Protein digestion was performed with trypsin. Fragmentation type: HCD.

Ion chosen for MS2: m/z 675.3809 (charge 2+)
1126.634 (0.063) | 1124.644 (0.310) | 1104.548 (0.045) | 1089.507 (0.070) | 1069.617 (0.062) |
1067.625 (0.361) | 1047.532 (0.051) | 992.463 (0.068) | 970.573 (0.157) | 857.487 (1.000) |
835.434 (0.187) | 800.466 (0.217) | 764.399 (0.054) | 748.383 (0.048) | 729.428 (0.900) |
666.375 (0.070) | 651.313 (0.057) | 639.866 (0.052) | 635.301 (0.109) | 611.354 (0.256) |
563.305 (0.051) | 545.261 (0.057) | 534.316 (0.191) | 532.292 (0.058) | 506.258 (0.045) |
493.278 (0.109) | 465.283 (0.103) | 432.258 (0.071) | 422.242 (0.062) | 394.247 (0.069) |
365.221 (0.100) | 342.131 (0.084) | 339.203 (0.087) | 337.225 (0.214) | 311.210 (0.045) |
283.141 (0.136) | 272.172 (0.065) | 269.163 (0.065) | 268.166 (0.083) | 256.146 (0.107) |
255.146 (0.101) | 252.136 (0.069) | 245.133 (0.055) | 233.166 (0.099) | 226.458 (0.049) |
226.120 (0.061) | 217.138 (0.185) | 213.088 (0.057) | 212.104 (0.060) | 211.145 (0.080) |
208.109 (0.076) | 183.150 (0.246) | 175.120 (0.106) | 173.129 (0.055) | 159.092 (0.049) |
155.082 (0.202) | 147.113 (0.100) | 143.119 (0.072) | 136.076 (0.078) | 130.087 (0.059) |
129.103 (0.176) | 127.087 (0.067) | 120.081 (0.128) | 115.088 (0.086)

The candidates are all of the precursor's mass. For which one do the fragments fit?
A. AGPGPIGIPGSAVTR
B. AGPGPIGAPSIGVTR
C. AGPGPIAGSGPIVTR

Answer: B
The b and y ion matches total 12 for A, 15 for B and 13 for C.

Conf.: 99%
Peak labels: 127.09 int GP-CO, 155.08 int GP, 175.12 y1, 183.15 int PI-CO, 208.11 b3-H2O, 211.15 int PI, 212.10 int GPG, 226.12 b3, 252.14 int PGP, 255.15 a4, 268.17 int GPI, 283.14 b4, 339.20 int PIGA, 365.22 y7++, 422.24 int PGPIG, 432.26 y4, 465.28 a6, 493.28 b6, 532.29 b7-H2O, 534.32 y11++, 611.35 y13++, 639.87 y14++, 666.38 prec-H2O++, 729.43 y7, 800.47 y8, 857.49 y9, 970.57 y10, 1067.63 y11, 1124.64 y12